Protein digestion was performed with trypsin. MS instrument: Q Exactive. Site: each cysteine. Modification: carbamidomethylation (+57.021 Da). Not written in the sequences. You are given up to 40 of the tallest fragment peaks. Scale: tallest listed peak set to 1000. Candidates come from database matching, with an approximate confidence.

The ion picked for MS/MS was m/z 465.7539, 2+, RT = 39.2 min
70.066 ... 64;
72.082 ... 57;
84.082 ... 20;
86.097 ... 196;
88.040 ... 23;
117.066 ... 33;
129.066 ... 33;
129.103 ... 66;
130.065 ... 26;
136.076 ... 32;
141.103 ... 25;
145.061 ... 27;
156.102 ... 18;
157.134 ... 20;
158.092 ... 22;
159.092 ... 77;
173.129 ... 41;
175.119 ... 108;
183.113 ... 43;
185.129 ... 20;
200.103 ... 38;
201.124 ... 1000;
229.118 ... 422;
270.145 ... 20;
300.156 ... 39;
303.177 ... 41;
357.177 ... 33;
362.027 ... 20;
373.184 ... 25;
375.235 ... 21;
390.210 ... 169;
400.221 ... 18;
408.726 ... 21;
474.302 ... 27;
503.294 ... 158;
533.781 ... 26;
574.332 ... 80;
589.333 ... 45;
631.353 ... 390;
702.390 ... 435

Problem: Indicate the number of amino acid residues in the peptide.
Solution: 10 residues.

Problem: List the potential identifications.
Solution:
  DLAGALSGAR 99%

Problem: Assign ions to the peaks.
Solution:
m/z 86.097: imm. L/I
m/z 88.040: a1
m/z 117.066: SG-CO internal
m/z 129.066: AG internal
m/z 145.061: SG internal
m/z 157.134: LA-CO internal
m/z 158.092: y1-NH3
m/z 175.119: y1
m/z 185.129: LA internal
m/z 200.103: AGA internal
m/z 201.124: a2
m/z 229.118: b2
m/z 300.156: b3
m/z 303.177: y3
m/z 357.177: b4
m/z 373.184: y4-NH3
m/z 390.210: y4
m/z 503.294: y5
m/z 574.332: y6
m/z 631.353: y7
m/z 702.390: y8

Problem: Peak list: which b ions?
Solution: b2, b3 and b4.

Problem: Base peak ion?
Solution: The peak at m/z 201.124 is a2: the first 2 residues (DL), charge 1+, minus CO.

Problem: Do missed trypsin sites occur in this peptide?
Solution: The peptide contains none.